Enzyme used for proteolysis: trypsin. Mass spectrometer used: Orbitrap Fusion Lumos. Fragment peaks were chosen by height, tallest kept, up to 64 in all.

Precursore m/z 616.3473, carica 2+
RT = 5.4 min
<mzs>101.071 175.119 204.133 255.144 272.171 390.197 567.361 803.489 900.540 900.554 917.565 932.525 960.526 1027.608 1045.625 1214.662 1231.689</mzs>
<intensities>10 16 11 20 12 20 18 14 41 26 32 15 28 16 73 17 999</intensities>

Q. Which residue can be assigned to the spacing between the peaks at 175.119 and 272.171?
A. The gap comes to 97.052. The residue that fits is proline (P), residue mass 97.053.

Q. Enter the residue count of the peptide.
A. The peptide has 11 residues.

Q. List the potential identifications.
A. GEQPPRPVVPR
Match confidence: 0.99

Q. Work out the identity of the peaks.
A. 1231.69 is precursor | 1045.63 is y(9) | 900.54 is y(8)-NH3 | 917.57 is y(8) | 960.53 is b(9) | 255.14 is y(2)-NH3 | 567.36 is y(5) | 175.12 is y(1) | 932.53 is a(9) | 803.49 is y(7)-NH3 | 272.17 is y(2) | 101.07 is immonium Q

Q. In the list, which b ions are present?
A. b9.

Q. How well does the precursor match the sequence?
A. Theoretical m/z 616.3489; mass error -2.6 ppm.